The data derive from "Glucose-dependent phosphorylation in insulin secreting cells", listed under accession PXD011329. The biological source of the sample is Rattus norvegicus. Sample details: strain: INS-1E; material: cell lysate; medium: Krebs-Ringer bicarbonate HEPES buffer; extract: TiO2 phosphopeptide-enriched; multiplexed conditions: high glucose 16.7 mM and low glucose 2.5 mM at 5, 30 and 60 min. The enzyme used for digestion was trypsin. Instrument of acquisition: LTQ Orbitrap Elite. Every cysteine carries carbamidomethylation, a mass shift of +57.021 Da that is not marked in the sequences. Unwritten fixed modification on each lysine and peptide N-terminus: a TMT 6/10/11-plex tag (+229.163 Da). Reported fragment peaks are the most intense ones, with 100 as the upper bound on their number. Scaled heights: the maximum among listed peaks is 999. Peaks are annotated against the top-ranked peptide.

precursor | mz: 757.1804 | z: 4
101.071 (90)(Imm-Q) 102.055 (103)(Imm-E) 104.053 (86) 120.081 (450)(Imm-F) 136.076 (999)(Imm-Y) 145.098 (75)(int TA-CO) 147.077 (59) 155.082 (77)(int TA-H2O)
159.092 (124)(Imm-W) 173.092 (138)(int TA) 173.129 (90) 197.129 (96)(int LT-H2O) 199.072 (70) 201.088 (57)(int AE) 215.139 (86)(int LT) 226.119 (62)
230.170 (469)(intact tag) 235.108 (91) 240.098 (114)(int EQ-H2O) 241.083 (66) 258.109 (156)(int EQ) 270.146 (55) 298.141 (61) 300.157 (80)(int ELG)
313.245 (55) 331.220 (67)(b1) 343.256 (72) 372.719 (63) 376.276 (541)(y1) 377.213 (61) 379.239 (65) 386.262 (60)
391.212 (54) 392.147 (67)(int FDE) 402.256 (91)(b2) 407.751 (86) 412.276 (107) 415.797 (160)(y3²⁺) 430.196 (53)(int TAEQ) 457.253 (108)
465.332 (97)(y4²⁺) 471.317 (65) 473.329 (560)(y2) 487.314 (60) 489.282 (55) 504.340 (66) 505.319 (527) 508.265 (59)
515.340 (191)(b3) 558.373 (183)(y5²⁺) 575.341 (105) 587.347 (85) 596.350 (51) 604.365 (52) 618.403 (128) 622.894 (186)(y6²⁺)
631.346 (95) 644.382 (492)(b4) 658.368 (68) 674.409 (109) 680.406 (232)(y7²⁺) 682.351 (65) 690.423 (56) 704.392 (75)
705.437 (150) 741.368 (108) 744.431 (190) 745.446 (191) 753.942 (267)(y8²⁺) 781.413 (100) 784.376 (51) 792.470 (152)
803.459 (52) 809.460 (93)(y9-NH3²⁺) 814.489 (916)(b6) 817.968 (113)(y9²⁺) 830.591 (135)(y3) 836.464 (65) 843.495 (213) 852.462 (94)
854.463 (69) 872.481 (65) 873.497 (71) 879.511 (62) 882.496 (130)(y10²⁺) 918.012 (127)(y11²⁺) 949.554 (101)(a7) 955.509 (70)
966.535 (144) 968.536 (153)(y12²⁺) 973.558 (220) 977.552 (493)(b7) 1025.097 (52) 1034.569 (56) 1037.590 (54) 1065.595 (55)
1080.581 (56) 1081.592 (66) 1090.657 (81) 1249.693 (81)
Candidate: TAIELGYLTAEQFDEWVKPK
Estimated confidence: 99%
Next best: none
Molecular formula: C133[13C]12H224N27[15N]3O39
Error: +4.8 ppm
Explained intensity: 60%
Cleavages seen: 18 of 19
Source protein: Fumarate hydratase, mitochondrial (Fh, P14408)
Protein positions: 482-501
Taxon: Rattus norvegicus
Precursor neutral mass: 3024.692 Da